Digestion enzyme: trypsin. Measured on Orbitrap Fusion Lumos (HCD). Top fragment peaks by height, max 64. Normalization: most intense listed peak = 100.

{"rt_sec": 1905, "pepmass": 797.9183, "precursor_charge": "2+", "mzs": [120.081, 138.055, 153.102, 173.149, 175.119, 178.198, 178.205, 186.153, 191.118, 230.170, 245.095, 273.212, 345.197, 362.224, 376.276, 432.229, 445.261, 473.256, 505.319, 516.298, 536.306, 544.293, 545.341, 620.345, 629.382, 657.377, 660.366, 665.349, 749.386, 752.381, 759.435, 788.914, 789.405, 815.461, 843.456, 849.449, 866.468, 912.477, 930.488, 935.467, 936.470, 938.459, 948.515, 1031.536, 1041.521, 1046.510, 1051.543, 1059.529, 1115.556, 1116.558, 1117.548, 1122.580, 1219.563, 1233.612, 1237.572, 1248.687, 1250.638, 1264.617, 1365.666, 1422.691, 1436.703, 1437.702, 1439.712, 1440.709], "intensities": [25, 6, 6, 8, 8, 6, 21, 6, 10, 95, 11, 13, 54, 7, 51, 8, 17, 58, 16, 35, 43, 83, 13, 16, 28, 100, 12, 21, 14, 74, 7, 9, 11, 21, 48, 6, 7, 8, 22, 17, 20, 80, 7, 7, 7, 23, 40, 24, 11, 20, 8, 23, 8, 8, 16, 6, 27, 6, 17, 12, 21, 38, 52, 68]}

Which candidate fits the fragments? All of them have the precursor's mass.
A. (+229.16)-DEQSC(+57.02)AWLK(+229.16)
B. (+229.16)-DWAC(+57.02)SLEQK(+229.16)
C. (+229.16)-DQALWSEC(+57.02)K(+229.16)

The peptide is (+229.16)-DQALWSEC(+57.02)K(+229.16) (C). For the b and y ions, the match counts are 4 for A, 4 for B and 16 for C.

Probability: 0.99
Peak identities: 230.170 [intact tag], 345.197 [b1], 376.276 [y1], 445.261 [a2], 473.256 [b2], 516.298 [a3], 536.306 [y2], 544.293 [b3], 629.382 [a4], 657.377 [b4], 665.349 [y3], 752.381 [y4], 788.914 [p-H2O++], 789.405 [p-NH3++], 815.461 [a5], 843.456 [b5], 912.477 [b6-H2O], 930.488 [b6], 938.459 [y5], 1031.536 [a7], 1041.521 [b7-H2O], 1051.543 [y6], 1059.529 [b7], 1122.580 [y7], 1219.563 [b8], 1233.612 [y8-NH3], 1250.638 [y8]